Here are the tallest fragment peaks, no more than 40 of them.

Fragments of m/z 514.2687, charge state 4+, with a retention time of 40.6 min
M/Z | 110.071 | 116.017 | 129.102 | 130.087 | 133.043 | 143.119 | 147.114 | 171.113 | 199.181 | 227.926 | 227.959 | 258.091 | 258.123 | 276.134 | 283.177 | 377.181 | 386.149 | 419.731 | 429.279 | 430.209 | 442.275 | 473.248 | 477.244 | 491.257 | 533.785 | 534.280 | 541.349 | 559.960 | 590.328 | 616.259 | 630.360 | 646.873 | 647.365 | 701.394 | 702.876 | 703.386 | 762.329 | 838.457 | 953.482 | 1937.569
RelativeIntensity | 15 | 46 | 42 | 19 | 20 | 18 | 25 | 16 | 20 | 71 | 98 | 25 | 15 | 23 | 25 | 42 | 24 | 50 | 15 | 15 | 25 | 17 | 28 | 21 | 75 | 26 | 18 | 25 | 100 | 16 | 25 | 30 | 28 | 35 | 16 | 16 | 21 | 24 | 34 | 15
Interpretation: QFTPC(+57.02)QLLLDHANSPGKK (confidence 0.99)
Modifications: carbamidomethylation on C5
Chemical formula: C90H144N26O27S
Calculated monoisotopic mass: 2053.0415 Da
Mass error: +2.0 ppm
Backbone bonds with an ion: 11 of 17
Species: Heterocephalus glaber
Residues the ladder does not order: Q1-F2, P4-Q6, N13-S14, P15-K17
Interpreted peaks: 110.071: imm. H | 129.102: y1-H2O | 130.087: y1-NH3 | 133.043: imm. C(cam) | 147.114: y1 | 258.091: int(PC(+57.02)) | 258.123: b2-H2O | 276.134: b2 | 283.177: int(PGK) | 377.181: b3 | 386.149: int(PC(+57.02)Q) | 419.731: y8 2+ | 429.279: y4 | 477.244: y9 2+ | 533.785: y10 2+ | 559.960: y15 3+ | 590.328: y11 2+ | 616.259: b5-H2O | 630.360: y6 | 646.873: y12 2+ | 701.394: y7 | 762.329: b6 | 838.457: y8 | 953.482: y9

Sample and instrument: The study covers Mus musculus and Heterocephalus glaber. Enzymatic digestion was performed using trypsin. Which instrument and fragmentation? Orbitrap Exploris 480 and HCD.